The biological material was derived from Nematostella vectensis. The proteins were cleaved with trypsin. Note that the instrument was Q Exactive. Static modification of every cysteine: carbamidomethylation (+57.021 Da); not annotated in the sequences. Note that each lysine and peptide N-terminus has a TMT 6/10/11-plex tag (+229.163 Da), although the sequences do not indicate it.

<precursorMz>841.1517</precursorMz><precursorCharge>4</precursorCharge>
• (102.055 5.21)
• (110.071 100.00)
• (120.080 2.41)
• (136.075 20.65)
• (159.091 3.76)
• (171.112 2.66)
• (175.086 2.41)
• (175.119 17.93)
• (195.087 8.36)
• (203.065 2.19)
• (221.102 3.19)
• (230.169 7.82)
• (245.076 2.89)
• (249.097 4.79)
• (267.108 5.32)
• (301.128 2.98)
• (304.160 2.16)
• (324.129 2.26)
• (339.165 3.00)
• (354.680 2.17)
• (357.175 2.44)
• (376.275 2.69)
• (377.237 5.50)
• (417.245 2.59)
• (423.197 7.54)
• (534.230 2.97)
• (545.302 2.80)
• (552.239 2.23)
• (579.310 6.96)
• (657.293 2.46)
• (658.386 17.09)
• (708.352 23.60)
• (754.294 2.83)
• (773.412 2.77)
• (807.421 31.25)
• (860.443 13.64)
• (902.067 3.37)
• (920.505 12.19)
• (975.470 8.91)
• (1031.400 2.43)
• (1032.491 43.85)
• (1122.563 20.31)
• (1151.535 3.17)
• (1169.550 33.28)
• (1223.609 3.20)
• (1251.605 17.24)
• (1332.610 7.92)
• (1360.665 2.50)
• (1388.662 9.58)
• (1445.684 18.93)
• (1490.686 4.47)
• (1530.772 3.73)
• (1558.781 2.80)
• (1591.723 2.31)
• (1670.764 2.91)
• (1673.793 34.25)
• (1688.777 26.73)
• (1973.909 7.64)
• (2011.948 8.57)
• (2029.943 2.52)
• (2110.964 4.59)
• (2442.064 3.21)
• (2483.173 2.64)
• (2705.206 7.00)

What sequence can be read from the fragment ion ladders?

The precursor m/z of 841.1517 at charge 4+ translates to a neutral mass of 3360.578 Da.

With water plus a proton (19.018) as the starting point, the y ladder from the C-terminus reads:
y1 175.119: +156.101 = R
y2 304.160: +129.041 = E
y3 417.245: +113.085 = L/I
y4 545.302: +128.057 = Q
y5 658.386: +113.084 = L/I
y6 773.412: +115.026 = D
y7 860.443: +87.031 = S
y8 975.470: +115.027 = D
y9 1032.491: +57.021 = G
y10 1169.550: +137.059 = H
y11 1332.610: +163.060 = Y
y13 1490.686: +158.076 = possibly A + S, or G + T
y14 1591.723: +101.037 = T
y15 1688.777: +97.054 = P
y? 1973.909: +285.132 = possibly E + R, or V + W
y? 2110.964: +137.055 = H
y? 2442.064: +331.100 = a gap, left open
From: last y ion; to: whole peptide (MH+); difference: 919.52 = a gap, left open

b series (read from the N-terminus; start 1.007, a proton):
b1 377.237: +376.230 = F with the terminal +229.16
b? 579.310: +202.073 = possibly A + M, or D + S
b? 708.352: +129.042 = E
b? 807.421: +99.069 = V
b? 920.505: +113.084 = L/I
b? 1122.563: +202.058 = possibly A + M, or D + S
b? 1251.605: +129.042 = E
b? 1388.662: +137.057 = H
b? 1445.684: +57.022 = G
b? 1558.781: +113.097 = L/I
b? 1673.793: +115.012 = D

Putting the steps together: F[202.073 Da]EVL[202.058 Da]EHGLDPT[158.076 Da]YHGDSDLQLER. This is not a full sequence. L stands for leucine or isoleucine, which have the same mass.

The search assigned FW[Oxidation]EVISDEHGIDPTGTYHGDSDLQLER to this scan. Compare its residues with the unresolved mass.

- W[Oxidation]: calculated 202.074, observed 202.073
- SD: calculated 202.059, observed 202.058
- GT: calculated 158.069, observed 158.076
The whole peptide comes to 3360.574 Da, against 3360.578 measured.

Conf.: good, 90%
Fragment annotation: y(1) = 175.119, y(2) = 304.160, y(3) = 417.245, y(4) = 545.302, y(5) = 658.386, y(6) = 773.412, y(7) = 860.443, y(8) = 975.470, y(9) = 1032.491, y(10) = 1169.550, y(11) = 1332.610, y(13) = 1490.686, y(14) = 1591.723, y(15) = 1688.777, y(18) = 1973.909, y(19) = 2110.964, y(22) = 2442.064, b(1) = 377.237, b(2) = 579.310, b(3) = 708.352, b(4) = 807.421, b(5) = 920.505, b(7) = 1122.563, b(8) = 1251.605, b(9) = 1388.662, b(10) = 1445.684, b(11) = 1558.781, b(12) = 1673.793, b(22)^3+ = 902.067, y(10)-H2O = 1151.535, y(15)-H2O = 1670.764, b(16)-H2O = 2011.948, a(8) = 1223.609, a(9) = 1360.665, a(11) = 1530.772, internal GI = 171.112, internal HG = 195.087, internal SD = 203.065, internal DE = 245.076, internal EH-H2O = 249.097, internal EH = 267.108, internal YH = 301.128, internal EHG = 324.129, internal DLQ = 357.175, internal HGID = 423.197, internal PTGTYH = 657.293, immonium E = 102.055, immonium H = 110.071, immonium F = 120.080, immonium Y = 136.075, immonium W = 159.091, cleaved tag = 230.169